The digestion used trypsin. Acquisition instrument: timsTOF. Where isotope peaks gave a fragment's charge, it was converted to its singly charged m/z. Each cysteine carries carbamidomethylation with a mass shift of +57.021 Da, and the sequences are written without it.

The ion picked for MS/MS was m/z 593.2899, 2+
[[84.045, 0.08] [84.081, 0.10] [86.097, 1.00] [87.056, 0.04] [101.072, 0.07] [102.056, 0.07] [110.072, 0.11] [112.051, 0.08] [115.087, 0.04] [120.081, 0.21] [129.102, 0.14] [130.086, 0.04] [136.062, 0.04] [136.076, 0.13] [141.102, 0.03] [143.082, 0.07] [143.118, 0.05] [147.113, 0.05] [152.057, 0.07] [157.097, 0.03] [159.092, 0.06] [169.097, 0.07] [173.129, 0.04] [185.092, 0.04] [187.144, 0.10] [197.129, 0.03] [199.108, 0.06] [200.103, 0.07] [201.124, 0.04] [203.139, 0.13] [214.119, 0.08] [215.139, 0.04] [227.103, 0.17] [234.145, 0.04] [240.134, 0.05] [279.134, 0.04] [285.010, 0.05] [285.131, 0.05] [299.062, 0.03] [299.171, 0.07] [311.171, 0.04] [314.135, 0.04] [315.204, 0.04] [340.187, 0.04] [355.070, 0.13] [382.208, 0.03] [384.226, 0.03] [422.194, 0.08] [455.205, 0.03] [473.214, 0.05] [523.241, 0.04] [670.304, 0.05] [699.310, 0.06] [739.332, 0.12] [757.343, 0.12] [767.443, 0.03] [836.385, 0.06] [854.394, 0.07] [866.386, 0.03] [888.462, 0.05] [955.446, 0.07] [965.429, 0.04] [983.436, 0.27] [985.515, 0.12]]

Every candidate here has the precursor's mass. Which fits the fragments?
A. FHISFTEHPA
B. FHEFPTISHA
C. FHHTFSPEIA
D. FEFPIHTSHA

Option C, FHHTFSPEIA.

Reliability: 99%
Ion assignments: y2 = 203.139, b2 = 285.131, b3 = 422.194, b4 = 523.241, b5 = 670.304, b6 = 757.343, b7 = 854.394, b8 = 983.436, b6-H2O = 739.332, b7-H2O = 836.385, b8-H2O = 965.429, a8 = 955.446, internal SP-CO = 157.097, internal SP = 185.092, internal PE-CO = 199.108, internal PE = 227.103, internal SPE = 314.135, internal PEI = 340.187, internal HTFS = 473.214, immonium E-H2O = 84.045, immonium L/I = 86.097, immonium E = 102.056, immonium H = 110.072, immonium F = 120.081